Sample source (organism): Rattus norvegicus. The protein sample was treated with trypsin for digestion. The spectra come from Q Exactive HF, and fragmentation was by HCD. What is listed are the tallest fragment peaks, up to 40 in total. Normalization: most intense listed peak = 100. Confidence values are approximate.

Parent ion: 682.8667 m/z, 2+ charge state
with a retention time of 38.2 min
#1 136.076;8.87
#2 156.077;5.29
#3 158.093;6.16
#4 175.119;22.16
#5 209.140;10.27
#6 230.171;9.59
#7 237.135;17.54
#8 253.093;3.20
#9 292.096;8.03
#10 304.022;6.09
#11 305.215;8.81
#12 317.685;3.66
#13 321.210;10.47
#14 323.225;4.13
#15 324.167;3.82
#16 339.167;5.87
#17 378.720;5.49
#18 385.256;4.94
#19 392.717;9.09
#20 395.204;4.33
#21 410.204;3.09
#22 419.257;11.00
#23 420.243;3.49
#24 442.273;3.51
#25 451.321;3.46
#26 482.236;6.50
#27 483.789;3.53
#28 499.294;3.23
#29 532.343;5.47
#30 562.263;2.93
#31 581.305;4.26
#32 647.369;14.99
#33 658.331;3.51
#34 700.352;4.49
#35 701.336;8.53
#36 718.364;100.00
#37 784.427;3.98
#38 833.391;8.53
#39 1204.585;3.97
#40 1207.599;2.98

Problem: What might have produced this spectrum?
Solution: [TMTpro]-NLN[Deamidated]HVSYGR
Reliability: confident, 99%

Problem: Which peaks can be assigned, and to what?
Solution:
* 718.36 = y6
* 175.12 = y1
* 237.14 = int(HV)
* 647.37 = b3
* 419.26 = b1
* 209.14 = int(HV-CO)
* 392.72 = b4^2
* 136.08 = imm(Y)
* 305.22 = whole tag
* 701.34 = y6-NH3
* 833.39 = y7
* 482.24 = y4
* 158.09 = y1-NH3
* 532.34 = b2
* 700.35 = y6-H2O
* 395.20 = y3
* 581.31 = y5
* 784.43 = b4
* 324.17 = int(HVS)
* 253.09 = int(N[Deamidated]H)

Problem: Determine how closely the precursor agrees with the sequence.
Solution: From the calculated m/z, 682.8657, an error of +1.4 ppm follows.